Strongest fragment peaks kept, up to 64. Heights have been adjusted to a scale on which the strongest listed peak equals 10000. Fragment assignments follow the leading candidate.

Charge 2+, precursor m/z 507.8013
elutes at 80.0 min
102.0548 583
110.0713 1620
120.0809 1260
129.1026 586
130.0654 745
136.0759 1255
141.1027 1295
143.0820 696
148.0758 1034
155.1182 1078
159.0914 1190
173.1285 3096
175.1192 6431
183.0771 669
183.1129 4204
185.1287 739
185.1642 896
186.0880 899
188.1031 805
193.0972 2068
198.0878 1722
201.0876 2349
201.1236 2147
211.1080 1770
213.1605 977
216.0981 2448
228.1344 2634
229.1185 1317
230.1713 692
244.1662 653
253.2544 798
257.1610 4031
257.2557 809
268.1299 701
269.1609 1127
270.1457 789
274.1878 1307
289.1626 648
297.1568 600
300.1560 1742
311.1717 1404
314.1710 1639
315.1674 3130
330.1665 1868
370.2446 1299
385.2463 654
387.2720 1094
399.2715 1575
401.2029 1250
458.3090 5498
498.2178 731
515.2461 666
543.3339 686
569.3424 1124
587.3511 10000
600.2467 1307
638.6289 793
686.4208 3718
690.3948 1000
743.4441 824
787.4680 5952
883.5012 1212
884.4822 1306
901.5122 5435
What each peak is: imm(E) (102.0548), int. TV-CO (173.1285), y1 (175.1192), int. EA-H2O (183.0771), int. TV-H2O (183.1129), int. AL (185.1287), int. LV-CO (185.1642), int. NT-CO (188.1031), int. NT-H2O (198.0878), int. EA (201.0876), int. TV (201.1236), b2-NH3 (211.1080), int. LV (213.1605), int. NT (216.0981), b2 (228.1344), int. VE (229.1185), y2-NH3 (257.1610), y2 (274.1878), int. NTV-H2O (297.1568), int. VEA (300.1560), b3-H2O (311.1717), int. EAL (314.1710), int. NTV (315.1674), int. TVE (330.1665), y3-NH3 (370.2446), y3 (387.2720), int. TVEA (401.2029), y4 (458.3090), y5-H2O (569.3424), y5 (587.3511), y6 (686.4208), y7 (787.4680), y8-H2O (883.5012), y8-NH3 (884.4822), y8 (901.5122)
Shortlist:
- INTVEALVR	0.99
Calculated monoisotopic mass: 1013.5869 Da | Intensity explained: 75% | Bonds covered: 8 of 8 | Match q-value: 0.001 | Precursor neutral mass: 1013.588 Da

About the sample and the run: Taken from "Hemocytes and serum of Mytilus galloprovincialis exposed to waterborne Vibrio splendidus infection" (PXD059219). The sample was sourced from Mytilus galloprovincialis. Enzymatic digestion was performed using trypsin. Source instrument: LTQ Orbitrap Elite.